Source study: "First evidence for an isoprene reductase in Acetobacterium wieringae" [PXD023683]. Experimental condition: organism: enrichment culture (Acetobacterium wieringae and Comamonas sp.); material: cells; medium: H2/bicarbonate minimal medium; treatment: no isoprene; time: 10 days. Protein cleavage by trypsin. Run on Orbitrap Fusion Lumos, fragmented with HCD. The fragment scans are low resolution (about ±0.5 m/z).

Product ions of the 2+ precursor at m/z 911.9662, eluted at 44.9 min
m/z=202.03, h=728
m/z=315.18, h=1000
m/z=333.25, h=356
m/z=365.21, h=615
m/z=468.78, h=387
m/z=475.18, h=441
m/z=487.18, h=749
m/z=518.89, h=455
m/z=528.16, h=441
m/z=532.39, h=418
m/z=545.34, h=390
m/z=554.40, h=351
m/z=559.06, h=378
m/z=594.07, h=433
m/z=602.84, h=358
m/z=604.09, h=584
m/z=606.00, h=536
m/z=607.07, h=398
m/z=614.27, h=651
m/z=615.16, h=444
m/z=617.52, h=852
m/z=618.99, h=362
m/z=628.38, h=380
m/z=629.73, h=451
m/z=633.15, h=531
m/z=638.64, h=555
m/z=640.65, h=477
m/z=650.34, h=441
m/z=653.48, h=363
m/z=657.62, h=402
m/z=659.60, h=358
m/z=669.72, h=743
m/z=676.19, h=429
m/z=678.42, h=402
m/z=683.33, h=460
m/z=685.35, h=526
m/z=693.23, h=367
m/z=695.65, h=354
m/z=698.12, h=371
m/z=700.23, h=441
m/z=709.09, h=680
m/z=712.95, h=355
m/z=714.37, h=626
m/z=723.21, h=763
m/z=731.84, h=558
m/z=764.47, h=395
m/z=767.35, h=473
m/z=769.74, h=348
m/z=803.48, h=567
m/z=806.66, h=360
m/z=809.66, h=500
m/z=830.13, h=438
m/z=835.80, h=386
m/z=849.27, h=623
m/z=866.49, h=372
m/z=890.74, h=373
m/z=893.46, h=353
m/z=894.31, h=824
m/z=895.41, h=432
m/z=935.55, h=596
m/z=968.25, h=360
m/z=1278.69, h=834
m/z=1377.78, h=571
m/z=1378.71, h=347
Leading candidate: SNLMVDEVELAFNTIK, probability 0.99
Modified residues: none; Intensity explained: 16%; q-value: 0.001; Order not shown by the fragments: S1-N2, D6-V8, E9-F12, N13-K16
Explained peaks:
315.18  b3
1278.69  y11
202.03  b2
935.55  y8
1377.78  y12
475.18  y4
545.34  b5
1378.71  y12 iso1